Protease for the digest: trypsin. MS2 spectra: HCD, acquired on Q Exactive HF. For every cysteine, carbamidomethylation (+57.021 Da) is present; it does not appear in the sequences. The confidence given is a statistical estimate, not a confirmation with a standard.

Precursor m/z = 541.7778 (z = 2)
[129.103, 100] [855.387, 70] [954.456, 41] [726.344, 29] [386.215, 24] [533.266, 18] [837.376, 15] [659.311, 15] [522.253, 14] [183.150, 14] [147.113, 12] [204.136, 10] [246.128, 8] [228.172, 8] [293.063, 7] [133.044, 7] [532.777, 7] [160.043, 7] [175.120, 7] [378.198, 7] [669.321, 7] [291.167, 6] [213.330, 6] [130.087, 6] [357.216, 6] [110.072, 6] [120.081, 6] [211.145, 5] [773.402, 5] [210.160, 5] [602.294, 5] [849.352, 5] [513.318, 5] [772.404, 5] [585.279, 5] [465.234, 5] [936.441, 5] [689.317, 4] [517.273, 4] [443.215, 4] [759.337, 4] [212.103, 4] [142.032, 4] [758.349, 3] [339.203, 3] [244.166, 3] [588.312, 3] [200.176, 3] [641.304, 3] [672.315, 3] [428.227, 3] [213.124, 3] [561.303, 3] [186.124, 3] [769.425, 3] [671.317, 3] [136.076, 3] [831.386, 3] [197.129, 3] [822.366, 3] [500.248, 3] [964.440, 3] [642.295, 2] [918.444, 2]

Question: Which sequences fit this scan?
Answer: KVEGFGSSSGK
Estimated probability: 99%
Competing matches: none

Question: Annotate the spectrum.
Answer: 120.081 = imm F, 129.103 = y1-H2O, 130.087 = y1-NH3, 147.113 = y1, 186.124 = y2-H2O, 200.176 = a2, 204.136 = y2, 210.160 = b2-H2O, 211.145 = b2-NH3, 228.172 = b2, 291.167 = y3, 339.203 = b3-H2O, 357.216 = b3, 378.198 = y4, 465.234 = y5, 522.253 = y6, 532.777 = precursor-H2O^2, 533.266 = precursor-NH3^2, 561.303 = b5, 669.321 = y7, 726.344 = y8, 837.376 = y9-H2O, 855.387 = y9, 918.444 = b10-H2O, 936.441 = b10, 954.456 = y10

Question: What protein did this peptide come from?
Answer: Peptidyl-prolyl cis-trans isomerase (ppiaa, A0A8M1PHT1), residues 141 to 151.

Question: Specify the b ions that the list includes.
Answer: b2, b3, b5 and b10.

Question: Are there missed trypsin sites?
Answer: Yes, 1; the enzyme did not cut after K1.